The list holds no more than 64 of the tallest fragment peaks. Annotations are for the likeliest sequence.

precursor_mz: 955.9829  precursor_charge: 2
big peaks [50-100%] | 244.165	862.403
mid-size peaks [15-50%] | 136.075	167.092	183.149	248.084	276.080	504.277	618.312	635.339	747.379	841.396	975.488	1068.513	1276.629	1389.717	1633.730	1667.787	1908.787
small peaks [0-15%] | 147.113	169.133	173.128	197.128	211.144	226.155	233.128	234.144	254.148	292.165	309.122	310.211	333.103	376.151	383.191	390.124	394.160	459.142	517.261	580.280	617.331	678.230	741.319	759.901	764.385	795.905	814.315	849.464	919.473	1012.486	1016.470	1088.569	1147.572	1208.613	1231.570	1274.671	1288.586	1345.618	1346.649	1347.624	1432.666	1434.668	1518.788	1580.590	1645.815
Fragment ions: 147.11: y1 +K, 244.17: y2 +P, 517.26: y5 +SAD, 618.31: y6 +T, 919.47: y9 +STI, 1147.57: y11 +DL, 1276.63: y12 +E, 1389.72: y13 +L, 394.16: b3 +[+27.9949]-TTY, 635.34: b5 +KL, 764.39: b6 +E, 1667.79: b15, 226.16: y2-H2O, 376.15: b3-H2O, 617.33: b5-H2O, 136.08: imm. Y
Proposed peptide: [+27.9949]-TTYKLEDLSTITSADPK, probability 85%
Mods: formylation on the N-terminus
Elemental formula: C83H135N19O32
Calculated mass: 1909.9521 Da
Bond coverage: 9 of 16
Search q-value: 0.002
Protein match: Subtilase family protein (SAMN05444388_101751, A0A1M5H8U8)
Residues the ladder does not order: T1-Y3, D7-L8, S9-I11, S13-D15

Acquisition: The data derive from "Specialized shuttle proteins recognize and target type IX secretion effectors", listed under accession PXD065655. Material from Flavobacterium johnsoniae was analysed. The sample: strain: CJ1827 (streptomycin-resistant derivative of ATCC 17061); material: cell lysate; medium: Casitone Yeast Extract (CYE); extract: anti-GFP co-immunoprecipitation after DSSO cross-linking. Peptides were produced with trypsin as the protease. Data acquired on Q Exactive Plus. Note that fragments of known charge are reported as if singly charged.